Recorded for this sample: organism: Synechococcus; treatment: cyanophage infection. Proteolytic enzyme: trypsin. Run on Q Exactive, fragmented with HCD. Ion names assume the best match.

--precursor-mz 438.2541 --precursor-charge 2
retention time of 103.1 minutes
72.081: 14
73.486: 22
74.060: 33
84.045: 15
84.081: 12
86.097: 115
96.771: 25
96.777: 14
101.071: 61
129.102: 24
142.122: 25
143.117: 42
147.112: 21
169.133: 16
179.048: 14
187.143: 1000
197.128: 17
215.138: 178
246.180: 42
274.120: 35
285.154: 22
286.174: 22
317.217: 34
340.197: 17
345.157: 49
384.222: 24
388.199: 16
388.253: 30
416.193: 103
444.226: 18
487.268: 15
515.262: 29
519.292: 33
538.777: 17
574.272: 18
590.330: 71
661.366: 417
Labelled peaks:
- 147.112: y1
- 246.180: y2
- 317.217: y3
- 388.253: y4
- 519.292: y5
- 590.330: y6
- 661.366: y7
- 215.138: b2
- 286.174: b3
- 129.102: y1-H2O
- 197.128: b2-H2O
- 74.060: a1
- 187.143: a2
- 274.120: int AAM
- 345.157: int AAMA
- 72.081: imm V
- 84.081: imm K-NH3
- 86.097: imm L/I
Proposed peptide: TIAAMAAVK (confidence 99%)
Modifications: none; Intensity explained: 81%; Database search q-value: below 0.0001; Order not fixed by the main ion series: T1-I2